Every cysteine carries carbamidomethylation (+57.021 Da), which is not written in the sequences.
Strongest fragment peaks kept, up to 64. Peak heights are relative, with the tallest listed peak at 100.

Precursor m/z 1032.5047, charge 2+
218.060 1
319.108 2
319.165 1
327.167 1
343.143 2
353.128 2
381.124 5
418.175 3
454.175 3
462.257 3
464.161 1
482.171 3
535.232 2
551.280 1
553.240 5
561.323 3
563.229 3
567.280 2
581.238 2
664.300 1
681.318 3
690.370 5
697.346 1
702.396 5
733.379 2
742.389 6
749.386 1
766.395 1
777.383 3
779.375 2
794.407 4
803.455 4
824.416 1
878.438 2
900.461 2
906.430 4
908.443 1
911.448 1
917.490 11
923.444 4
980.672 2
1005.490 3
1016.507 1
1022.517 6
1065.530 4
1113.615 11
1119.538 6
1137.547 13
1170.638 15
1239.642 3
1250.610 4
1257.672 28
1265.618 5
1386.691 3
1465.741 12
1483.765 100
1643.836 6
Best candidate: VTCGYPESGPVNLEVDLSK 0.99
Theoretical neutral mass: 2062.9881 Da | Error: +3.3 ppm | Intensity explained: 72% | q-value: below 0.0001 | Order not fixed by the main ion series: V1-G4, P10-V11, D16-K19
What each peak is:
1483.765 y14
1257.672 y12
1170.638 y11
1465.741 y14-H2O
917.490 y8
1113.615 y10
742.389 y14^2+
553.240 a5
690.370 y6
381.124 CGY internal
803.455 y7
923.444 y17-H2O^2+
1386.691 y13
561.323 y5
462.257 y4
418.175 b4
563.229 b5-H2O
482.171 TCGY internal
1239.642 y12-H2O
567.280 PESGPV internal
581.238 b5
319.108 TCG internal
900.461 y8-NH3
733.379 y14-H2O^2+
343.143 b3-H2O
218.060 CG internal

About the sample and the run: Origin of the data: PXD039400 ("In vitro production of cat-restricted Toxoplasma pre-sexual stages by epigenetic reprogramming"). Species listed for the study: Homo sapiens and Toxoplasma gondii RH. For digestion, trypsin was used. Acquisition was done on Q Exactive HF.